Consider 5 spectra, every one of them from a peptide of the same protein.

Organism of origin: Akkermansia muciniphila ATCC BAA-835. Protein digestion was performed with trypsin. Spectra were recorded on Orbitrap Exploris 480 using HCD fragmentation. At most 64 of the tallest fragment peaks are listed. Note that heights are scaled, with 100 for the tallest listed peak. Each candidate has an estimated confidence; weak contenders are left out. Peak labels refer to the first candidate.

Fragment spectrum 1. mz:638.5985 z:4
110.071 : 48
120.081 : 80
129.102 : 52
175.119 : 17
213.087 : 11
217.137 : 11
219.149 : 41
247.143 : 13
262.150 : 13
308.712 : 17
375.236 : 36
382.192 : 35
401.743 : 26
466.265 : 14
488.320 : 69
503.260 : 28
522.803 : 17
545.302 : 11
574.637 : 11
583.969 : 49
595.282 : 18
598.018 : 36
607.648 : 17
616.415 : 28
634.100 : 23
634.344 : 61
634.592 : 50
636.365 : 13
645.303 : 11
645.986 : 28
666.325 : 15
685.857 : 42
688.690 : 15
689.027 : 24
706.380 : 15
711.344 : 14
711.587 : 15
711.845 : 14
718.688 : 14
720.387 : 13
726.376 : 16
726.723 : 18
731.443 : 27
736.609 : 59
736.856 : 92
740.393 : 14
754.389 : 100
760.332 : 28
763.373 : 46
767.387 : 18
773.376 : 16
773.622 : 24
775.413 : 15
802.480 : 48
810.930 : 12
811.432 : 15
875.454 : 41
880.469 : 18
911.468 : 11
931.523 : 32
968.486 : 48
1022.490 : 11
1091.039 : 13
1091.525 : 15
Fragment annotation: Imm-H at 110.07 | y1 at 175.12 | a2 at 217.14 | y2 at 262.15 | y5^2+ at 308.71 | y3 at 375.24 | y7^2+ at 401.74 | y8^2+ at 466.27 | y4 at 488.32 | b12^3+ at 503.26 | y9^2+ at 522.80 | y18^4+ at 545.30 | b14^3+ at 583.97 | y15^3+ at 598.02 | b15^3+ at 607.65 | y5 at 616.42 | precursor-18^4+ at 634.10 | precursor-17^4+ at 634.34 | precursor-17^4+ iso1 at 634.59 | y16^3+ at 636.37 | b5 at 645.30 | b16^3+ at 645.99 | b11^2+ at 685.86 | b17^3+ at 688.69 | b17^3+ iso1 at 689.03 | y6 at 731.44 | b12^2+ at 754.39 | b6 at 760.33 | y7 at 802.48 | b13^2+ at 810.93 | b13^2+ iso1 at 811.43 | b14^2+ at 875.45 | y8 at 931.52 | b16^2+ at 968.49
Top hit: MLERDDLERIVHLEADKLISR (near certain, 99%)

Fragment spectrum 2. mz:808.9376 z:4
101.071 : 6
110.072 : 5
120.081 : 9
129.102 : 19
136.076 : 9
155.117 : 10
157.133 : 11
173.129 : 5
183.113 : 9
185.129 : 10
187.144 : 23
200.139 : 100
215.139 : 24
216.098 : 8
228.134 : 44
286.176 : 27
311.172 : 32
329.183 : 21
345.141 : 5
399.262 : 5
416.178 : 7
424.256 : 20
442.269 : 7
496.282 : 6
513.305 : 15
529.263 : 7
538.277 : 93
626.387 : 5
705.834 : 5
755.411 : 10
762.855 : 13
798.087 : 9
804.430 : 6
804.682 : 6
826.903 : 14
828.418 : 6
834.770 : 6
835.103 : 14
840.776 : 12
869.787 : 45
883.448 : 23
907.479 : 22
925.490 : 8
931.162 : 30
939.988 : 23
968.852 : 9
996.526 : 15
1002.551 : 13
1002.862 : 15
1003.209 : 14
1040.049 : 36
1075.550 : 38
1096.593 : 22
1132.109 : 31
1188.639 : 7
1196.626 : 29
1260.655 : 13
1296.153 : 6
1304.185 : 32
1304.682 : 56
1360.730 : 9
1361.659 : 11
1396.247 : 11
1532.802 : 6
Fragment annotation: Imm-Q at 101.07 | Imm-Y at 136.08 | int. LA-28 at 157.13 | int. LA at 185.13 | int. IT-28 at 187.14 | a2 at 200.14 | int. IT at 215.14 | int. SQ at 216.10 | b2 at 228.13 | int. TLA at 286.18 | b3-18 at 311.17 | b3 at 329.18 | int. SQE at 345.14 | int. ITLA at 399.26 | int. SQEA at 416.18 | b4-18 at 424.26 | b4 at 442.27 | b5-17 at 496.28 | b5 at 513.31 | y9^2+ at 538.28 | b6 at 626.39 | y12^2+ at 705.83 | y13^2+ at 762.86 | y21^3+ at 798.09 | precursor-18^4+ at 804.43 | precursor-17^4+ at 804.68 | y14^2+ at 826.90 | y22^3+ at 840.78 | y23^3+ at 869.79 | y15^2+ at 883.45 | y24^3+ at 907.48 | y25^3+ at 931.16 | y16^2+ at 939.99 | y26^3+ at 968.85 | y17^2+ at 996.53 | y27^3+ at 1002.55 | y18^2+ at 1040.05 | y9 at 1075.55 | y19^2+ at 1096.59 | y20^2+ at 1132.11 | y21^2+ at 1196.63 | y22^2+ at 1260.66 | y23^2+ at 1304.19 | y23^2+ iso1 at 1304.68 | y24^2+ at 1360.73 | y25^2+ at 1396.25
Top hit: NITLALSQEALSLIIKNGYDPQYGARPMR (near certain, 99%)

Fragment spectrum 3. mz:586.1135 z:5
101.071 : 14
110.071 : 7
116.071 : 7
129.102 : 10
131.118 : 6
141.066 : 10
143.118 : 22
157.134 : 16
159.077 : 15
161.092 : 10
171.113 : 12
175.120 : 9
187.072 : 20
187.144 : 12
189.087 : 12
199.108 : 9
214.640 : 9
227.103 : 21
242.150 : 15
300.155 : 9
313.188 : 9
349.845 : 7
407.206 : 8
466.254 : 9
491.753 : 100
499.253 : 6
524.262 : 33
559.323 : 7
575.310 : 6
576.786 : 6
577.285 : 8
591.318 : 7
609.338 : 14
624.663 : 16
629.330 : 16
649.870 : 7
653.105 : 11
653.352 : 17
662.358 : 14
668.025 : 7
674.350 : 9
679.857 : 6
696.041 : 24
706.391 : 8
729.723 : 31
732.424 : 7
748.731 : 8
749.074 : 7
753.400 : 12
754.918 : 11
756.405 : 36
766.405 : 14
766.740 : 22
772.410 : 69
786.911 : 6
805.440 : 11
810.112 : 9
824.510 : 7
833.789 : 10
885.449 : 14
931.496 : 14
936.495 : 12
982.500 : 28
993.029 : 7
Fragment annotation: Imm-Q at 101.07 | Imm-H at 110.07 | a2 at 159.08 | y1 at 175.12 | b2 at 187.07 | int. AIG at 242.15 | b3 at 300.16 | int. LQA at 313.19 | y8^2+ at 466.25 | b5 at 499.25 | y5 at 559.32 | y10^2+ at 591.32 | y15^3+ at 624.66 | y16^3+ at 662.36 | y6 at 674.35 | y17^3+ at 696.04 | y18^3+ at 729.72 | y19^3+ at 753.40 | y20^3+ at 772.41 | y21^3+ at 810.11 | y22^3+ at 833.79 | y8 at 931.50 | y15^2+ at 936.50 | y16^2+ at 993.03
Top hit: GELQAIGATTLNEYRKHIEKDAALER (near certain, 99%)

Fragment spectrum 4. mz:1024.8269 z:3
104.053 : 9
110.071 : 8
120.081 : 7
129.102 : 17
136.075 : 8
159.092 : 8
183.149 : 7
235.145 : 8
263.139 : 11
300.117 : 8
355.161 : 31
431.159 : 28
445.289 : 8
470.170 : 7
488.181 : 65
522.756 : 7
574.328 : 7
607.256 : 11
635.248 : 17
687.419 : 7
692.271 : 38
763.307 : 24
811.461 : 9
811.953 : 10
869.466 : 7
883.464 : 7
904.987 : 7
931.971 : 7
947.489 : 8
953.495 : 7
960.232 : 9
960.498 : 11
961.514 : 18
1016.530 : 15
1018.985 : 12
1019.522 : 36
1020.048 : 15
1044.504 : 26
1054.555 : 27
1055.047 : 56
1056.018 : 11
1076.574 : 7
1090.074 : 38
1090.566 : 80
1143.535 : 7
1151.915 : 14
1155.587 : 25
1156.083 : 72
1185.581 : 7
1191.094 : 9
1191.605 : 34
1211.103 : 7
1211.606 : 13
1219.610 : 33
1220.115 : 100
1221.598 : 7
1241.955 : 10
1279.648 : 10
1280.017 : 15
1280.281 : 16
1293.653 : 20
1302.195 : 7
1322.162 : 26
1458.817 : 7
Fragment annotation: Imm-M at 104.05 | Imm-F at 120.08 | y1-18 at 129.10 | Imm-Y at 136.08 | b3 at 300.12 | b4 at 431.16 | y4 at 445.29 | b5-18 at 470.17 | b5 at 488.18 | y5 at 574.33 | a6 at 607.26 | b6 at 635.25 | y6 at 687.42 | b7 at 692.27 | b8 at 763.31 | y14^2+ at 811.46 | y17^2+ at 961.51 | y19^2+ at 1054.56 | y19^2+ iso1 at 1055.05 | y20^2+ at 1090.07 | y21^2+ at 1155.59 | y22^2+ at 1191.09 | y23-17^2+ at 1211.10 | y23-17^2+ iso1 at 1211.61 | y23^2+ at 1219.61 | y13 at 1458.82
Top hit: (-17.03)-QSTMGFGAMAADNADYAAMKEKILEAARK (near certain, 99%)

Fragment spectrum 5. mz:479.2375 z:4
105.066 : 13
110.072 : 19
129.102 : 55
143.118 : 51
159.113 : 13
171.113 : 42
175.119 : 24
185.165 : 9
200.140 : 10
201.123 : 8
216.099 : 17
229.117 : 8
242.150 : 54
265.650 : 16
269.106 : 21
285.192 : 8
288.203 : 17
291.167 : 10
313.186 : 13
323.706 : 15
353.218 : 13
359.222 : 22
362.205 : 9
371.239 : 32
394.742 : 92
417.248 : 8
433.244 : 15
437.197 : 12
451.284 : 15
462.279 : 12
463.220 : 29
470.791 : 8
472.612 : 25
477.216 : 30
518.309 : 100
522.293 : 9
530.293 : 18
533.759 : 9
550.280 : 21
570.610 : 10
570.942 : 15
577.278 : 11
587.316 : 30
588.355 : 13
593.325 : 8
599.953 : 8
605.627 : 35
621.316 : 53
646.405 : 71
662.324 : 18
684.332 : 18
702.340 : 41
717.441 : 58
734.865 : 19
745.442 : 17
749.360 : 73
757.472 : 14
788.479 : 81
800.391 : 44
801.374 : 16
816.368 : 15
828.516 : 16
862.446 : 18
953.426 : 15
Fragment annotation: Imm-H at 110.07 | a2 at 159.11 | y1 at 175.12 | y2 at 288.20 | y3 at 417.25 | y15^3+ at 605.63 | y5 at 662.32 | y12^2+ at 734.87 | y6 at 749.36 | y13^2+ at 800.39 | y7 at 862.45
Top hit: VSQMTRPDHISNMEIR (near certain, 99%)
Further peaks fit a co-eluting peptide: MHPAIAIDGPAASGK, charge 3, m/z 479.25; its peaks: b2 at 269.11 | y3 at 291.17 | y4 at 362.21 | y5 at 433.24 | b4 at 437.20 | y6 at 530.29 | b5 at 550.28 | y7 at 587.32 | b6 at 621.32 | y8 at 702.34

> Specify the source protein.
ATPase AAA-2 domain protein (Amuc_0059, B2ULB6).

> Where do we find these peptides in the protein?
GELQAIGATTLNEYRKHIEKDAALER (336-361), VSQMTRPDHISNMEIR (433-448), QSTMGFGAMAADNADYAAMKEKILEAARK (697-725), MLERDDLERIVHLEADKLISR (743-763), NITLALSQEALSLIIKNGYDPQYGARPMR (768-796).

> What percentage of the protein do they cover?
121 of the 860 residues, or 14%.